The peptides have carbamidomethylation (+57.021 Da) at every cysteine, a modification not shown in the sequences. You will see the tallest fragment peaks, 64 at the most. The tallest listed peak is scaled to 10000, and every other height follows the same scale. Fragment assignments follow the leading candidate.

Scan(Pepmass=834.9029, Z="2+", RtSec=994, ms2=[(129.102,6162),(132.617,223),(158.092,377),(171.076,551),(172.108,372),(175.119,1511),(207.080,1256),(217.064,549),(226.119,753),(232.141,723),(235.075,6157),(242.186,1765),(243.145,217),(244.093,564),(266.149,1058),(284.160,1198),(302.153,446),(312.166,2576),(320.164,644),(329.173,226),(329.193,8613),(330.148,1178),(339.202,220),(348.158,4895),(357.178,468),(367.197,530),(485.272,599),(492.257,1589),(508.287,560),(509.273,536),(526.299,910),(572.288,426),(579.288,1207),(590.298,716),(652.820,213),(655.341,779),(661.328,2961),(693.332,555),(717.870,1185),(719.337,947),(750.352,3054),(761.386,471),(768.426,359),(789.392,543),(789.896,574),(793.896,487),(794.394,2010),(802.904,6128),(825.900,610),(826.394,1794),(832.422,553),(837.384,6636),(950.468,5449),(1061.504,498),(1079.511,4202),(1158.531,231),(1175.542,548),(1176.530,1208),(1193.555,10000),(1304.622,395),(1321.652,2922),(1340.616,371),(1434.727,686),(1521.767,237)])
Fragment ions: 175.119 = y1 +R, 232.141 = y2 +G, 329.193 = y3 +P, 492.257 = y4 +Y, 579.288 = y5 +S, 693.332 = y6 +N, 750.352 = y7 +G, 837.384 = y8 +S, 950.468 = y9 +L, 1079.511 = y10 +E, 1193.555 = y11 +N, 1321.652 = y12 +K, 661.328 = y12^2+, 1434.727 = y13 +L, 717.870 = y13^2+, 1521.767 = y14 +S, 761.386 = y14^2+, 235.075 = b2 +M[+15.9949]S, 348.158 = b3 +L, 590.298 = b5 +KN, 719.337 = b6 +E, 832.422 = b7 +L, 1340.616 = b12, 158.092 = y1-NH3, 312.166 = y3-NH3, 1061.504 = y10-H2O, 1175.542 = y11-H2O, 1176.530 = y11-NH3, 1304.622 = y12-NH3, 652.820 = y12-NH3^2+, 171.076 = b2-CH4SO, 217.064 = b2-H2O, 284.160 = b3-CH4SO, 330.148 = b3-H2O, 526.299 = b5-CH4SO, 572.288 = b5-H2O, 655.341 = b6-CH4SO, 768.426 = b7-CH4SO, 207.080 = a2, 320.164 = a3, 802.904 = prec-CH4SO^2+, 825.900 = prec-H2O^2+, 826.394 = prec-NH3^2+, 242.186 = int LK, 243.145 = int KN, 244.093 = int NE, 357.178 = int NEL, 485.272 = int LKNE
Candidate peptides:
1. M[+15.9949]SLKNELSGNSYPGR: 99%
Molecular formula: C69H113N21O25S | Calculated monoisotopic mass: 1667.7937 Da | Precursor error: -1.5 ppm | Share of listed intensity explained: 86% | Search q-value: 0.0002 | Neutral mass: 1667.791 Da | Order not fixed by the main ion series: none

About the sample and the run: Sample from Roseburia intestinalis L1-82. Recorded for this sample: strain: L1-82; genome: PRJNA30005; medium: YCFA with 0.5% acetylated galactoglucomannan; time: mid-exponential phase. Proteolytic enzyme: trypsin. Fragmentation by HCD; spectra measured on Q Exactive.